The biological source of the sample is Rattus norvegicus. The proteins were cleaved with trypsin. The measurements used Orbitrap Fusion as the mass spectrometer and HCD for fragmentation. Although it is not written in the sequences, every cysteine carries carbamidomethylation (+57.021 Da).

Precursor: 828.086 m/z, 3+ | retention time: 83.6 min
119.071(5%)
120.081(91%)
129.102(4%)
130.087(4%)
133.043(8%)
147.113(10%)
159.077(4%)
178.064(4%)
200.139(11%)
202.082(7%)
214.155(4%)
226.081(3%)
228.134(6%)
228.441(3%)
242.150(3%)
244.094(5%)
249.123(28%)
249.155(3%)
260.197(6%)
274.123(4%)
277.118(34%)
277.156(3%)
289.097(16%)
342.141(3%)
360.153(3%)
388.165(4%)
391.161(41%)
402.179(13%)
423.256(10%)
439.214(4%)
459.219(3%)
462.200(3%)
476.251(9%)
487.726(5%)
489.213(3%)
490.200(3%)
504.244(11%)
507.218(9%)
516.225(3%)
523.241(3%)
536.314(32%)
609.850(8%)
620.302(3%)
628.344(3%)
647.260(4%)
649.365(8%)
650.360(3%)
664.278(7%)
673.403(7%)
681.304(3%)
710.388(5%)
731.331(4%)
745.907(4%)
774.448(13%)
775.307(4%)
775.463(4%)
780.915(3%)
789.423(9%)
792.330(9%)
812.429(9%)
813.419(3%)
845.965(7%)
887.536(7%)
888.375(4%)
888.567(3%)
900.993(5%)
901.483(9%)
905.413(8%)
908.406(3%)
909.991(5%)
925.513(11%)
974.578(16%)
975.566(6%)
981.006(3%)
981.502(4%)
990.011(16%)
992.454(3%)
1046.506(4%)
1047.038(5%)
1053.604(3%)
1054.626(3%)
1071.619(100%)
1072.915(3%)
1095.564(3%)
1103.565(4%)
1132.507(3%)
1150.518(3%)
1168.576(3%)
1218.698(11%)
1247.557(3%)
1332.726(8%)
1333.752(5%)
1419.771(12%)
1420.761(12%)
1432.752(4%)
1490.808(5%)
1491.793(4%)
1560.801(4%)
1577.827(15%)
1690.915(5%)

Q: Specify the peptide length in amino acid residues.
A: 21 residues.

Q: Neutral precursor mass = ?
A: Mass (neutral) 2481.236 Da, computed as (m/z − 1.00728) × 3.

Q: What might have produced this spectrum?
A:
1. FENLCQISASNFPSLTHLYIK	0.99

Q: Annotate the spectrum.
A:
- 120.081: immonium F
- 129.102: y1-H2O+
- 130.087: y1-NH3+
- 133.043: immonium C(cam)
- 147.113: y1+
- 159.077: int(SA)
- 200.139: int(NL-CO)
- 202.082: int(SN)
- 214.155: int(QI-CO)
- 226.081: int(EN-H2O)
- 228.134: int(NL)
- 242.150: int(QI)
- 244.094: int(EN)
- 249.123: a2+
- 260.197: y2+
- 274.123: int(LC)
- 277.118: b2+
- 277.156: int(LY)
- 289.097: int(CQ)
- 360.153: int(SASN)
- 388.165: int(NLC)
- 391.161: b3+
- 402.179: int(LCQ)
- 423.256: y3+
- 476.251: a4+
- 489.213: int(CQIS)
- 504.244: b4+
- 516.225: int(NLCQ)
- 536.314: y9++
- 609.850: y10++
- 647.260: b5-NH3+
- 649.365: int(PSLTHL)
- 664.278: b5+
- 673.403: y5+
- 710.388: y12++
- 745.907: y13++
- 774.448: y6+
- 775.307: b6-NH3+
- 780.915: y14-NH3++
- 789.423: y14++
- 792.330: b6+
- 845.965: y15++
- 887.536: y7+
- 888.375: b7-NH3+
- 900.993: y16-H2O++
- 901.483: y16-NH3++
- 905.413: b7+
- 909.991: y16++
- 974.578: y8+
- 981.006: y17-H2O++
- 981.502: y17-NH3++
- 990.011: y17++
- 992.454: b8+
- 1053.604: y9-H2O+
- 1071.619: y9+
- 1103.565: y19++
- 1132.507: b10-H2O+
- 1150.518: b10+
- 1168.576: b20++
- 1218.698: y10+
- 1247.557: b11-NH3+
- 1332.726: y11+
- 1419.771: y12+
- 1490.808: y13+
- 1560.801: y14-NH3+
- 1577.827: y14+
- 1690.915: y15+

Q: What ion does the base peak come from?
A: m/z 1071.619 = y9+; the last 9 residues (PSLTHLYIK), charge 1+.

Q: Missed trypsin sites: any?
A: Count: 0.

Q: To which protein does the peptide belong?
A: CD180 molecule (Cd180, A0ABK0LDN3), residues 334 to 354.